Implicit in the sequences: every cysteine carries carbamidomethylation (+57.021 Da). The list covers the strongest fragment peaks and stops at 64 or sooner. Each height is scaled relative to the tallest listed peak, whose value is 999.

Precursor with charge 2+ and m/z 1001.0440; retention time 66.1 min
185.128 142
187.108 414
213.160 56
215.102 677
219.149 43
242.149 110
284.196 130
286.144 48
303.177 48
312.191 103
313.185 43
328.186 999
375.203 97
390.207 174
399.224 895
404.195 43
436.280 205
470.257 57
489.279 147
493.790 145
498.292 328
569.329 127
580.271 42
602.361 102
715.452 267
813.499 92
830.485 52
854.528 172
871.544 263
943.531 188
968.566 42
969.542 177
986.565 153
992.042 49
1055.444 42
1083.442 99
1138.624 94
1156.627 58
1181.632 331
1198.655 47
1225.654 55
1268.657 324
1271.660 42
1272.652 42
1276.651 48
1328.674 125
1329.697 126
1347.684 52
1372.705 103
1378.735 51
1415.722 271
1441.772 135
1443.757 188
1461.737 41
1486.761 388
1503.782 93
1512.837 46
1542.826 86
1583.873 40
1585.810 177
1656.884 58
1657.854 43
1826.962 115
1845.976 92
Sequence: DVLAVAFSPDDRLIVSAGR
Certainty: near certain, 99%
Formula: C88H145N25O28; Precursor error: +2.2 ppm; Explained intensity: 74%; Bonds covered: 15 of 18; Protein match: Antigen LACK (LMXM_28_2740, E8NHN2); Location: 109-127; Order not fixed by the main ion series: F7-S8, P9-D10, A17-G18
Assignments:
mz,ion
328.19,b3
399.22,b4
215.10,b2
187.11,a2
1486.76,y14-NH3
1181.63,y11-NH3
498.29,b5
1268.66,y12-NH3
1415.72,y13-NH3
715.45,y7
871.54,y8
943.53,y18++
969.54,y9-NH3
390.21,y4
854.53,y8-NH3
986.57,y9
489.28,y5
493.79,y9++
185.13,internal LA
284.20,internal VLA
569.33,b6
1826.96,b18
242.15,internal AVA
602.36,y6
1503.78,y14
1656.88,y16-NH3
213.16,internal VL
992.04,prec-H2O++
303.18,y3
1198.66,y11
968.57,y9-H2O

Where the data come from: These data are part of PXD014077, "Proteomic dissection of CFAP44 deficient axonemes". The sample was taken from Leishmania mexicana MHOM/GT/2001/U1103. Conditions of this sample: strain: MHOM/GT/2001/U1103 Cas9 T7; material: flagellar skeletons (axonemes) of promastigotes; genotype: parental (Cas9 T7); extract: detergent- and salt-insoluble flagellar skeleton fraction. Proteins were digested with trypsin. Instrument: Q Exactive; fragmentation: HCD.